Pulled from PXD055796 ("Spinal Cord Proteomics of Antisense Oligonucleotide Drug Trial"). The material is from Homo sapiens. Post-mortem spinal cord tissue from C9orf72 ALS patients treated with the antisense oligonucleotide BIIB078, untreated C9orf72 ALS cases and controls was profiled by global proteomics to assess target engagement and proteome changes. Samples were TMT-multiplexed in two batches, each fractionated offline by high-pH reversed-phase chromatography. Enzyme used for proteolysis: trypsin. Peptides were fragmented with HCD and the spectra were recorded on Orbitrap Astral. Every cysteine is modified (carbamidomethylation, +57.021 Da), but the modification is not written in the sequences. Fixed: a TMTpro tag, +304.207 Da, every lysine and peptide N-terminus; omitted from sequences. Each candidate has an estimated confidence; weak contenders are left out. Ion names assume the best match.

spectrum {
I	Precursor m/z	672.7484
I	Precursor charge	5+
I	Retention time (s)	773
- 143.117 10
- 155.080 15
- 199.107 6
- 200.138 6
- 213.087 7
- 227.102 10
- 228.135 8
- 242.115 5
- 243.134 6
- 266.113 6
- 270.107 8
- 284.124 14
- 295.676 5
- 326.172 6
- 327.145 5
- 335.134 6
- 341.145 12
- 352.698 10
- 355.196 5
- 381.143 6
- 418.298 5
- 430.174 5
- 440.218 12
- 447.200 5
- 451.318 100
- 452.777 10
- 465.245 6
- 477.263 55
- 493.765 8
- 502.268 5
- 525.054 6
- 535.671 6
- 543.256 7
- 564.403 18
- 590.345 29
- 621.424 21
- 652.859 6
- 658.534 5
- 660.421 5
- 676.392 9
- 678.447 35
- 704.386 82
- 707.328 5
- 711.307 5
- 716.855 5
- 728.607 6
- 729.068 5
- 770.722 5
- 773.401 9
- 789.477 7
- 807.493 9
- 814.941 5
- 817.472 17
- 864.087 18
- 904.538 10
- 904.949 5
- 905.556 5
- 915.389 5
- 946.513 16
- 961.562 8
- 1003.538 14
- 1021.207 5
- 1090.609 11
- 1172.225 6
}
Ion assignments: 451.318 [y1+ +K]; 564.403 [y2+ +L]; 621.424 [y3+ +G]; 678.447 [y4+ +G]; 807.493 [y5+ +E]; 904.538 [y6+ +P]; 452.777 [y6++]; 961.562 [y7+ +G]; 1090.609 [y8+ +E]; 814.941 [y13++]; 477.263 [b2+ +GD]; 590.345 [b3+ +I]; 704.386 [b4+ +N]; 817.472 [b5+ +I]; 946.513 [b6+ +E]; 1003.538 [b7+ +G]; 789.477 [y5-H2O+]; 676.392 [a4+]; 155.080 [int. GP]; 199.107 [int. PE-CO]; 200.138 [int. IN-CO]; 213.087 [int. PD]; 227.102 [int. PE]; 228.135 [int. IN]; 242.115 [int. GPS]; 243.134 [int. IE]; 266.113 [int. EGP-H2O]; 270.107 [int. GPD]; 284.124 [int. EGP]; 326.172 [int. PDL]; 341.145 [int. GPEG]; 430.174 [int. PSMN]; 543.256 [int. PSMNI]
Ranking:
* GDINIEGPSMNIEGPDLNVEGPEGGLK: almost certain, 99%
Modifications: only the fixed ones; Molecular formula: C132[13C]14H237N33[15N]4O50S; Precursor error: -4.6 ppm; Explained intensity: 75%; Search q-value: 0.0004; Protein: Neuroblast differentiation-associated protein AHNAK (AHNAK, Q09666); Location: 3501-3527; Species: Homo sapiens; Observed mass: 3358.706 Da